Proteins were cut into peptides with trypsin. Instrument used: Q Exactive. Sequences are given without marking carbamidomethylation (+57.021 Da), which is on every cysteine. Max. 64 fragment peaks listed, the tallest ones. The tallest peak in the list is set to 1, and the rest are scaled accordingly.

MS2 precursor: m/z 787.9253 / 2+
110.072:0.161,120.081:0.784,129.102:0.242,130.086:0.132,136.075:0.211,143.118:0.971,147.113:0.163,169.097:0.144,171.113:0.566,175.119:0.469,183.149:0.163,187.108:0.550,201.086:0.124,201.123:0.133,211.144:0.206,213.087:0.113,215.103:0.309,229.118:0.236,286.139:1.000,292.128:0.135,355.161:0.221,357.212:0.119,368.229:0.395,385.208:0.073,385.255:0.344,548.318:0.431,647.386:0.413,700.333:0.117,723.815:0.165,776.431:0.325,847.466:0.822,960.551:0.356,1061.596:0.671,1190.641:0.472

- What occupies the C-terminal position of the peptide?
  Arginine (R).

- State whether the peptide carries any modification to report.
  None.

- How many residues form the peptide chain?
  It contains 14 residues.

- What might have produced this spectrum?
  GIDVETIAEVYPIR
Conf.: near certain, 99%
Lower-ranked matches: none found

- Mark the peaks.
  b3+	286.139
a2+	143.118
y7+	847.466
y9+	1061.596
b2+	171.113
int(DV-CO)	187.108
y10+	1190.641
y1+	175.119
y4+	548.318
y5+	647.386
y3-NH3+	368.229
y8+	960.551
y3+	385.255
y6+	776.431
int(DV)	215.103
int(ID)	229.118
imm. Y	136.075
int(PI)	211.144
int(PI-CO)	183.149
int(ID-CO)	201.123
int(AE)	201.086
a4+	357.212
b4+	385.208